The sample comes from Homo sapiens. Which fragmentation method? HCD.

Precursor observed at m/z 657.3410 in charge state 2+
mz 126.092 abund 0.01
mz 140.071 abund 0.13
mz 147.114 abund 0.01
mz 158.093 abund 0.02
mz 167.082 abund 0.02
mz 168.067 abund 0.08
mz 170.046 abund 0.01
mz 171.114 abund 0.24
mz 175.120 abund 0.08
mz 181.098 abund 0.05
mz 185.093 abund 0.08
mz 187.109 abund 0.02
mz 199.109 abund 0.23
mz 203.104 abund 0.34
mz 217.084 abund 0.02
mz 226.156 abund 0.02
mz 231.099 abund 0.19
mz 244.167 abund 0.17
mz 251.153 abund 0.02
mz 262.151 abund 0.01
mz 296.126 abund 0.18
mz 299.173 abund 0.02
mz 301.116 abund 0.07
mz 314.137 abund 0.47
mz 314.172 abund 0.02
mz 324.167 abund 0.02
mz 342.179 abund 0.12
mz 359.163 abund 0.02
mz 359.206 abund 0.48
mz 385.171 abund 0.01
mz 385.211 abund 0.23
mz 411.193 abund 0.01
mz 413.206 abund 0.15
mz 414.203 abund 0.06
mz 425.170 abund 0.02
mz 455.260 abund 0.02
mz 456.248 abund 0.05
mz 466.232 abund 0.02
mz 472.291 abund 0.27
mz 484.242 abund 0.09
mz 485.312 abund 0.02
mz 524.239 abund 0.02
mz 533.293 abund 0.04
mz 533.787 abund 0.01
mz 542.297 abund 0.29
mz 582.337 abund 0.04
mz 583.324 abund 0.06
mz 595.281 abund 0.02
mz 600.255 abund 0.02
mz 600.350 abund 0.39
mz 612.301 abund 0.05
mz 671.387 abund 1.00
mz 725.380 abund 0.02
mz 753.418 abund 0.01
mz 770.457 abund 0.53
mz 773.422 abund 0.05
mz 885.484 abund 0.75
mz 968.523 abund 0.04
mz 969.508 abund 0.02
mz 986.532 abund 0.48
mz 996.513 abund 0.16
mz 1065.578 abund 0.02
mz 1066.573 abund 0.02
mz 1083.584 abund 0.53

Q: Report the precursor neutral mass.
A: Result 1312.667 Da; calc: (m/z − 1.00728) × 2.

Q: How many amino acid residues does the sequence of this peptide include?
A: Residue count: 12.

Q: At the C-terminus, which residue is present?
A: R = arginine.

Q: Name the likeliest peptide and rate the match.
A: TEPTDVAQLPSR
Assignment confidence: confident, 99%

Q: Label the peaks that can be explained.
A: 671.387 y6, 885.484 y8, 1083.584 y10, 770.457 y7, 986.532 y9, 359.206 y3, 314.137 int(PTD), 600.350 y5, 203.104 a2, 542.297 y10(2+), 472.291 y4, 171.114 int(VA), 199.109 int(PT), 231.099 b2, 296.126 int(PTD-18), 413.206 int(PTDV), 342.179 y3-17, 484.242 int(PTDVA), 185.093 int(PS), 175.120 y1, 583.324 y5-17, 414.203 int(DVAQ), 181.098 int(PT-18), 612.301 int(PTDVAQ), 582.337 y5-18, 968.523 y9-18, 533.293 y10-18(2+), 455.260 y4-17, 299.173 int(VAQ), 969.508 y9-17, 167.082 int(PS-18), 217.084 int(TD), 158.093 y1-17, 1066.573 y10-18 13C, 1065.578 y10-18, 262.151 y2, 411.193 b4-18, 533.787 y10-17(2+)

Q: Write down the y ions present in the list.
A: y1, y2, y3, y4, y5, y6, y7, y8, y9 and y10.